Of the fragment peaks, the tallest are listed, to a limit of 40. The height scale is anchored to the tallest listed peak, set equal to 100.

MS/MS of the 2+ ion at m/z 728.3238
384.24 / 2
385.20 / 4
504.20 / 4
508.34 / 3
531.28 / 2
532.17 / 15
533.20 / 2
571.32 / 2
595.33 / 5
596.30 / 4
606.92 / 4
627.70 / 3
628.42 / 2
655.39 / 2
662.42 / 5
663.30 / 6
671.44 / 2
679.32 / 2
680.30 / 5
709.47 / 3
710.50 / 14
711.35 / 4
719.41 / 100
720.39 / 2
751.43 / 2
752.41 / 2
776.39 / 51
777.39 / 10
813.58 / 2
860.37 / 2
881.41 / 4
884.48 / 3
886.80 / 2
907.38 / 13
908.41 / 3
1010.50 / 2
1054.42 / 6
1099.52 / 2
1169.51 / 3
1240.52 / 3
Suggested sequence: QSADFMPSWQMK (99%)
Modified residues: none
Monoisotopic mass: 1454.6323 Da
Error: +0.5 ppm
Bonds covered: 6 of 11
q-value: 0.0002
Observed mass: 1454.633 Da
Stretches of unproven order: Q1-S2, S8-K12
Marked peaks: 719.41 parent-H2O++, 776.39 y6, 532.17 b5-NH3, 907.38 y7, 663.30 b6-NH3, 1054.42 y8, 680.30 b6, 385.20 b4-NH3, 908.41 y7 M+1, 1169.51 y9, 1240.52 y10, 533.20 b5-NH3 M+1, 679.32 y5, 384.24 b4-H2O, 531.28 b5-H2O

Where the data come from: Sample organism: Magallana gigas. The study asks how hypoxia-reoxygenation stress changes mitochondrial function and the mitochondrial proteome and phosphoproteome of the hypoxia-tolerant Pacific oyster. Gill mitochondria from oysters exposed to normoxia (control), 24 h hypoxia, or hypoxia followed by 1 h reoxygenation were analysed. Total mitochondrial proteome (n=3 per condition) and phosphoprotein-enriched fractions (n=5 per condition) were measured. The sample: material: gill mitochondria; extract: phosphoprotein-enriched mitochondrial proteins. The sample was digested using trypsin. These are CID spectra. Fragments were measured at unit resolution, so match them within 0.5 m/z.